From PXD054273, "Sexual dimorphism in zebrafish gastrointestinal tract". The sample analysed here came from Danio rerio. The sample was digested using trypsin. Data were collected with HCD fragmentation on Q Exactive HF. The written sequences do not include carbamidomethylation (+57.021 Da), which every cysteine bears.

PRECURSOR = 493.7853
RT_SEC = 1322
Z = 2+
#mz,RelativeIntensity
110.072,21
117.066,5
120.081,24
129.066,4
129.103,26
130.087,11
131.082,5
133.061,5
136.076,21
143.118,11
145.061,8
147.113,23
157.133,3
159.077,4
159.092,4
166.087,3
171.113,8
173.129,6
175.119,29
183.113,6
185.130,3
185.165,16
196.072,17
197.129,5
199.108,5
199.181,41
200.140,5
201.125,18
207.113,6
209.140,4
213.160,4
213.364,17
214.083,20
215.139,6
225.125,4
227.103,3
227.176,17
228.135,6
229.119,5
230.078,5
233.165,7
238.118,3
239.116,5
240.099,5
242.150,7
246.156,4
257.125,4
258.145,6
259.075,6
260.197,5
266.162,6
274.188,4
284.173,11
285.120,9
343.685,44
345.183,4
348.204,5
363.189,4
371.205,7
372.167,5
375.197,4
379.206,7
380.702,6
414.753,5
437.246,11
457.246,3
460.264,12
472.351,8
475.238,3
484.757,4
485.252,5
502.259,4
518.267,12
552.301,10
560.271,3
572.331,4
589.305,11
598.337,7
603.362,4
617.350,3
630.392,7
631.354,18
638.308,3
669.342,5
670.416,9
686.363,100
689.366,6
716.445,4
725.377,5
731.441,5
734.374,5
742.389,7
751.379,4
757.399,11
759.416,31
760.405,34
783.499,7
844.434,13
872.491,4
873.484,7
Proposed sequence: ILELNSAAR (tentative); or LLELHSFK (tentative)
The fragments do not clearly separate these candidates.
Observed mass: 985.556 Da
Matched peaks for the leading candidate:
199.181,a2
175.119,y1
631.354,y6
227.176,b2
518.267,y5
437.246,y8++
873.484,y8
742.389,y7-H2O
380.702,y7++
246.156,y2
Likely interfering peptide: LLAHYLEK, charge 2, m/z 493.79; its peaks: y1 147.113, y4 552.301, b5 598.337, y5 689.366, y6 760.405